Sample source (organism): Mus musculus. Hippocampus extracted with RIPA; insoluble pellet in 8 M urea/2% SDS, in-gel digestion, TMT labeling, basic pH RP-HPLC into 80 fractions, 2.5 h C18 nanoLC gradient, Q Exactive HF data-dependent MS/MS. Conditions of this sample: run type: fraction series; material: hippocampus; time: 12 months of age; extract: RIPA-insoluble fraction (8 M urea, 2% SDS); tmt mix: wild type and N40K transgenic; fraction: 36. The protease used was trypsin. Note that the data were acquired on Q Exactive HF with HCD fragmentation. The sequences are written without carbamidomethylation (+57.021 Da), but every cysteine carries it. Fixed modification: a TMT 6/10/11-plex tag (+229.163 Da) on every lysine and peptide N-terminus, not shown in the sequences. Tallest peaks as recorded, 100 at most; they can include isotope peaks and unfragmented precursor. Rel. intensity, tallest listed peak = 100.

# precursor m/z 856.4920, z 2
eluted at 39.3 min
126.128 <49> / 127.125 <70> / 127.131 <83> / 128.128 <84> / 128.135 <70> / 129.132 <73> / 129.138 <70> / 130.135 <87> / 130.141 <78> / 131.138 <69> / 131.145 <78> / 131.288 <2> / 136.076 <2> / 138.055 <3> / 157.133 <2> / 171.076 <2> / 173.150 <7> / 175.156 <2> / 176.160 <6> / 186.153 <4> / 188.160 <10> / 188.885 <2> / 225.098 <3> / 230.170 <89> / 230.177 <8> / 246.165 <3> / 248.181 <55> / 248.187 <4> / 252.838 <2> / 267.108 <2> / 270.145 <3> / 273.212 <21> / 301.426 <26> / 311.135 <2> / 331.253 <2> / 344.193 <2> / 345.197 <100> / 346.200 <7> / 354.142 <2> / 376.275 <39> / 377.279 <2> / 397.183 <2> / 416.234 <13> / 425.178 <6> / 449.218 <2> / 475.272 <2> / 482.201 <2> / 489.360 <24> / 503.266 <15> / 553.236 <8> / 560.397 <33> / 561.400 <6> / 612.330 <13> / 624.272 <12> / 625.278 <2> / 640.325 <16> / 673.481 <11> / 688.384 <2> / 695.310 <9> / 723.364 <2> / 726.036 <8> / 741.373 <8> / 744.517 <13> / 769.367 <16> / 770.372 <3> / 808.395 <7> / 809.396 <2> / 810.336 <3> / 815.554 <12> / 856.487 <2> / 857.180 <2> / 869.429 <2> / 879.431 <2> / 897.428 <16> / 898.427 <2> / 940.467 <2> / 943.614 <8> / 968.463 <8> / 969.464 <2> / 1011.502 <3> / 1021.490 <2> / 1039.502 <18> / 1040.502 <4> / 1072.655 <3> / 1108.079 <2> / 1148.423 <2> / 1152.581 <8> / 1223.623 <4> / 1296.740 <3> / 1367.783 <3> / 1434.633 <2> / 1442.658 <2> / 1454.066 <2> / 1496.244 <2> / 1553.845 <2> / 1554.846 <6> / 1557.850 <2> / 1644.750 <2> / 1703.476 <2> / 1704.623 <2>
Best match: N[Deamidated]ASHEQAAIALK (prob. 0.99)
Modifications: deamidation on N1 | Bond coverage: 11 of 11 | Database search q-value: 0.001 | Protein's organism: Mus musculus
Peak annotations:
- y1, 376.275
- y2, 489.360
- y3, 560.397
- y4, 673.481
- y5, 744.517
- y6, 815.554
- y7, 943.614
- y8, 1072.655
- y10, 1296.740
- y11, 1367.783
- b1, 345.197
- b2, 416.234
- b3, 503.266
- b4, 640.325
- b5, 769.367
- b6, 897.428
- b6++, 449.218
- b7, 968.463
- b8, 1039.502
- b9, 1152.581
- b10, 1223.623
- b8-H2O, 1021.490
- a3, 475.272
- a4, 612.330
- a5, 741.373
- a6, 869.429
- a7, 940.467
- a8, 1011.502
- precursor++, 856.487
- internal SH, 225.098
- internal HE, 267.108
- internal SHE, 354.142
- internal ASHE, 425.178
- internal SHEQ, 482.201
- cleaved tag, 230.170
- tag reporter, 126.128
- tag reporter, 127.125
- tag reporter, 127.131
- tag reporter, 128.128
- tag reporter, 128.135
- tag reporter, 129.132
- tag reporter, 129.138
- tag reporter, 130.135
- tag reporter, 130.141
- tag reporter, 131.138
- tag reporter, 131.145
- b1 isotope, 346.200
- y1 isotope, 377.279
- y3 isotope, 561.400
- b5 isotope, 770.372
- b6 isotope, 898.427
- b7 isotope, 969.464
- b8 isotope, 1040.502